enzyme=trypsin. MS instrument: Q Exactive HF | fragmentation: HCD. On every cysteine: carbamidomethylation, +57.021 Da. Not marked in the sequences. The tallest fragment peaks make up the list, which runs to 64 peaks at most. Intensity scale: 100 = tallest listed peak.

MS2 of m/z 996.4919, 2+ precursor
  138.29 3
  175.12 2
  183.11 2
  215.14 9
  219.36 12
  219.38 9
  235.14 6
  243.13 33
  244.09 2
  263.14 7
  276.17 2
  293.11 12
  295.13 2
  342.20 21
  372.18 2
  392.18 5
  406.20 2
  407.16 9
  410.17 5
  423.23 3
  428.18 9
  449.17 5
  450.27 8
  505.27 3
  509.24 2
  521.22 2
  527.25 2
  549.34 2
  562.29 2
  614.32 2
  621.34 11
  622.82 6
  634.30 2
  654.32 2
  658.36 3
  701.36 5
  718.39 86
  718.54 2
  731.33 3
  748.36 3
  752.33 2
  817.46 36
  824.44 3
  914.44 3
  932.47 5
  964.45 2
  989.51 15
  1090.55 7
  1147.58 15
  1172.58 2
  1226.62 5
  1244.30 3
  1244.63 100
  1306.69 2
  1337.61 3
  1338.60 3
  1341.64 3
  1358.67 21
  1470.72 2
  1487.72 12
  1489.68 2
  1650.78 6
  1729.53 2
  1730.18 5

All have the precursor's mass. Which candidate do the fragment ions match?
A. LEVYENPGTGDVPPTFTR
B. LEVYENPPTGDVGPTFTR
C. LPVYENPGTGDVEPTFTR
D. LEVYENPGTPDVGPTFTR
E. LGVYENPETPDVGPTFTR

It is A, LEVYENPGTGDVPPTFTR. b and y ions with a match: 19 for A, 15 for B, 4 for C, 17 for D and 7 for E.

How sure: 0.99
Interpreted peaks: 175.12 is y1, 276.17 is y2, 423.23 is y3, 621.34 is y5, 718.39 is y6, 817.46 is y7, 989.51 is y9, 1090.55 is y10, 1147.58 is y11, 1244.63 is y12, 622.82 is y12²⁺, 1358.67 is y13, 1487.72 is y14, 1650.78 is y15, 243.13 is b2, 342.20 is b3, 505.27 is b4, 634.30 is b5, 748.36 is b6, 701.36 is y6-NH3, 1226.62 is y12-H2O, 1341.64 is y13-NH3, 731.33 is b6-NH3, 215.14 is a2, 235.14 is int. VY-CO, 244.09 is int. EN, 263.14 is int. VY, 293.11 is int. YE, 392.18 is int. EVY, 407.16 is int. YEN, 428.18 is int. PGTGD, 521.22 is int. EVYE